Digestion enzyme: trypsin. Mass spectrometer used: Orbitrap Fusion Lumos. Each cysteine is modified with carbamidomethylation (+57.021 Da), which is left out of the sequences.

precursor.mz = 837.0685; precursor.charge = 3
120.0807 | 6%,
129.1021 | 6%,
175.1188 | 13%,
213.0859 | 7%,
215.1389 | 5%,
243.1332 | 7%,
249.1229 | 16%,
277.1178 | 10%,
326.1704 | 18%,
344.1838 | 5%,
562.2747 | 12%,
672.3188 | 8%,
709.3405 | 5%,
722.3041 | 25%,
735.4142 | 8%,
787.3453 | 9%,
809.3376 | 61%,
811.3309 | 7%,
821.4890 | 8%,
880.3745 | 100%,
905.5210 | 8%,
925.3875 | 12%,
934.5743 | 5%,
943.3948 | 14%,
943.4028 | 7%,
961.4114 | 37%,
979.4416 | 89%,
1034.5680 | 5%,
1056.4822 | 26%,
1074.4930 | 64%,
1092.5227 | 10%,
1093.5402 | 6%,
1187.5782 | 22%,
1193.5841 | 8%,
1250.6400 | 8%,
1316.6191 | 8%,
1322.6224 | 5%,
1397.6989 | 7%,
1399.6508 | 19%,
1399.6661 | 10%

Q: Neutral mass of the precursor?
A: 2508.184 Da. Working: subtract the proton mass 1.00728 from the m/z, then multiply by 3.

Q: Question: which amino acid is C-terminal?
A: Arginine, written R.

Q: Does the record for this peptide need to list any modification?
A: No modification to report.

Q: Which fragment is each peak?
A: y1 +R at 175.1188, y4 +CNL at 562.2747, y5 +C at 722.3041, y6 +S at 809.3376, y7 +A at 880.3745, y8 +V at 979.4416, y9 +L at 1092.5227, y10 +T at 1193.5841, y11 +E at 1322.6224, b6 at 672.3188, b7 +D at 787.3453, b9 +SS at 961.4114, b10 +I at 1074.4930, b11 +L at 1187.5782, b12 +E at 1316.6191, b13²⁺ +T at 709.3405, b9-H2O at 943.4028, b10-H2O at 1056.4822, b13-H2O at 1399.6661, internal TL at 215.1389, internal LE at 243.1332, internal LET-H2O at 326.1704, internal LET at 344.1838

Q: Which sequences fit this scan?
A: KAEDDIDSSILETLVASCCNLR (0.99)

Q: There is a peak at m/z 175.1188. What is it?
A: Peak at m/z 175.1188, assigned y1: the last residue (R), charge 1+.

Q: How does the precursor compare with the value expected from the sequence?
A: The calculated value is m/z 837.0685, and the resulting error is 0.0 ppm.

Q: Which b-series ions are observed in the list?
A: b6, b7, b9, b10, b11, b12 and b13.

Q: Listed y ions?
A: y1, y4, y5, y6, y7, y8, y9, y10 and y11.